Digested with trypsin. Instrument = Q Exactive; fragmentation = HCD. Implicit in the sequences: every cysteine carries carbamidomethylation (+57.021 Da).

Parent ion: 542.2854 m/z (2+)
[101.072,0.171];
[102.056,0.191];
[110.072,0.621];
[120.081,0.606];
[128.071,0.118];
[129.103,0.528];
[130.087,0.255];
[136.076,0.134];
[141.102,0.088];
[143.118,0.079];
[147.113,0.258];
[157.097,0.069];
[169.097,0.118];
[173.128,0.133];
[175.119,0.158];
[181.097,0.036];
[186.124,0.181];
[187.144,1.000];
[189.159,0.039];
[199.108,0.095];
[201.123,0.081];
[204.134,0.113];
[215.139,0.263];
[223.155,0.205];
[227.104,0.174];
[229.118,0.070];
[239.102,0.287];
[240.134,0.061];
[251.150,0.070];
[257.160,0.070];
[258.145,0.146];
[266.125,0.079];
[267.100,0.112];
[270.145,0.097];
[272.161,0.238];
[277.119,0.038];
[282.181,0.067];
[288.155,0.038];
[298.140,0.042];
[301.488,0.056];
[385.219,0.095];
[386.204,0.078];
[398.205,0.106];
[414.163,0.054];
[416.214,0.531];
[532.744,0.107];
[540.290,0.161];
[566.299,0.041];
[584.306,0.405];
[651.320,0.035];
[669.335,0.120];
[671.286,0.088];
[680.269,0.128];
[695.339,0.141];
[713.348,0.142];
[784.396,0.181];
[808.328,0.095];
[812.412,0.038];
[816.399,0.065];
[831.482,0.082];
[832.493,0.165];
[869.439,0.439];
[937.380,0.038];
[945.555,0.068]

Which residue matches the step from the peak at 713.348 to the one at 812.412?
Gap of 99.064 observed, consistent with residue mass 99.068 for valine (V).

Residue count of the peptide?
Number of residues: 11.

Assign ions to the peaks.
147.11 [y1 +K], 204.13 [y2 +G], 416.21 [y4 +PD], 584.31 [y6 +PA], 713.35 [y7 +E], 812.41 [y8 +V], 869.44 [y9 +G], 215.14 [b2 +TL], 272.16 [b3 +G], 129.10 [y1-H2O], 130.09 [y1-NH3], 186.12 [y2-H2O], 398.21 [y4-H2O], 566.30 [y6-H2O], 695.34 [y7-H2O], 187.14 [a2], 298.14 [EPA internal], 102.06 [immonium E]

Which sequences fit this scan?
TLGVEPAPDGK - 0.99

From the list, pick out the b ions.
b2 and b3.

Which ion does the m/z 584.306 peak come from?
What appears at m/z 584.306 is y6, namely the last 6 residues (PAPDGK), charge 1+.

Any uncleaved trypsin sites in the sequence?
Zero missed sites.